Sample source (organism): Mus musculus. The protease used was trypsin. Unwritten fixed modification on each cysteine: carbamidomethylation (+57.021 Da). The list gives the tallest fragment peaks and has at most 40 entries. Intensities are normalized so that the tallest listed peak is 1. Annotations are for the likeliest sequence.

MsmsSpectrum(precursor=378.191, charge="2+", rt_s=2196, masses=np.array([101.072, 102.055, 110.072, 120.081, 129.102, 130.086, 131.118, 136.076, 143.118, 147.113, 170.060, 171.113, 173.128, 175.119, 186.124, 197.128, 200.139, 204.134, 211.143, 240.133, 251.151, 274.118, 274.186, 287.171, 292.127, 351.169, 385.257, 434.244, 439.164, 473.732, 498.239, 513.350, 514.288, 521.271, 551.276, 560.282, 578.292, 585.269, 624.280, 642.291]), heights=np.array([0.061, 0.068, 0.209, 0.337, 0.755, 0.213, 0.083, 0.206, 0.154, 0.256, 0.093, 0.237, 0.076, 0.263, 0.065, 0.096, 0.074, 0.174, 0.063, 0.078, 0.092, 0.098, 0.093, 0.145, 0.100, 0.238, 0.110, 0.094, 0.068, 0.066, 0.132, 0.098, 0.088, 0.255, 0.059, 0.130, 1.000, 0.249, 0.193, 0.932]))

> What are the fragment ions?
immonium F: 120.081
y1-18: 129.102
y1-17: 130.086
a2: 143.118
y1: 147.113
b2: 171.113
y2-18: 186.124
y2: 204.134
b3-18: 240.133
internal-GSF-18: 274.118
y3-64: 287.171
internal-GSF: 292.127
y3: 351.169
internal-GSFM(ox): 439.164
y4: 498.239
y5-64: 521.271
y6-64: 578.292
y5: 585.269
y6-18: 624.280
y6: 642.291

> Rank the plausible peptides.
IGSFM(ox)GK [0.99]

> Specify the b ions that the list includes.
b2.